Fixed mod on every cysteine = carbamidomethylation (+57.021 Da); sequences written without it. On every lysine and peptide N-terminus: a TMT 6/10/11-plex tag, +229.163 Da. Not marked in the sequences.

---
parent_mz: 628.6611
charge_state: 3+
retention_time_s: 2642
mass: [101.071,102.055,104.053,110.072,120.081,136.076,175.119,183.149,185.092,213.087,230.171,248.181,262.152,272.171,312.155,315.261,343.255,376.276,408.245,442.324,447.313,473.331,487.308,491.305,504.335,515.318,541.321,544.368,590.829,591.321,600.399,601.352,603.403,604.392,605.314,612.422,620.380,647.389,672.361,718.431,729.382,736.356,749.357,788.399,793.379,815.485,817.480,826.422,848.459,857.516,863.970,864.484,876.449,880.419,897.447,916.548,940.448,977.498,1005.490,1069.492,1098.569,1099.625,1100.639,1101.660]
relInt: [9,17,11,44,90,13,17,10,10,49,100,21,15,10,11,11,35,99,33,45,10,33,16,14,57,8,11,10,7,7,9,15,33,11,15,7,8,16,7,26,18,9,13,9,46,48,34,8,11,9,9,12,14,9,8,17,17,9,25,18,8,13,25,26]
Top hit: M(ox)IDMGFEPDVQK (fairly high, 95%)
Elemental formula: C77[13C]8H136N16[15N]2O25S2 | Error: +2.1 ppm | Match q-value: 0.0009 | Taxon: Rattus norvegicus | Precursor neutral mass: 1882.961 Da | Stretches of unproven order: M1-D3
Annotation:
| m/z | ion |
|---|---|
| 230.17 | tag ion |
| 376.28 | y1 |
| 120.08 | immonium F |
| 504.34 | y2 |
| 815.49 | y5 |
| 793.38 | b5 |
| 603.40 | y3 |
| 408.25 | y5++ |
| 718.43 | y4 |
| 1005.49 | b7-CH4SO |
| 1069.49 | b7 |
| 729.38 | b5-CH4SO |
| 940.45 | b6 |
| 102.06 | immonium E |
| 487.31 | y2-NH3 |
| 605.31 | b3 |
| 876.45 | b6-CH4SO |
| 104.05 | immonium M |
| 541.32 | b3-CH4SO |
| 312.16 | PDV internal |
| 101.07 | immonium Q |
| 736.36 | b4 |
| 672.36 | b4-CH4SO |

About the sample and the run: Species: Rattus norvegicus. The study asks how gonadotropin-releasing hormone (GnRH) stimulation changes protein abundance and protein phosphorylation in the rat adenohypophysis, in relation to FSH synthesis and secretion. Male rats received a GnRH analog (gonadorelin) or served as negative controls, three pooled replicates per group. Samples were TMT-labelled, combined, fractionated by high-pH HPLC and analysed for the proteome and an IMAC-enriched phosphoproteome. Conditions of this sample: material: adenohypophysis; multiplexed conditions: negative control and GnRH (gonadorelin) treated. Proteins were cut into peptides with trypsin. Mass spectrometer Q Exactive HF, fragmentation HCD.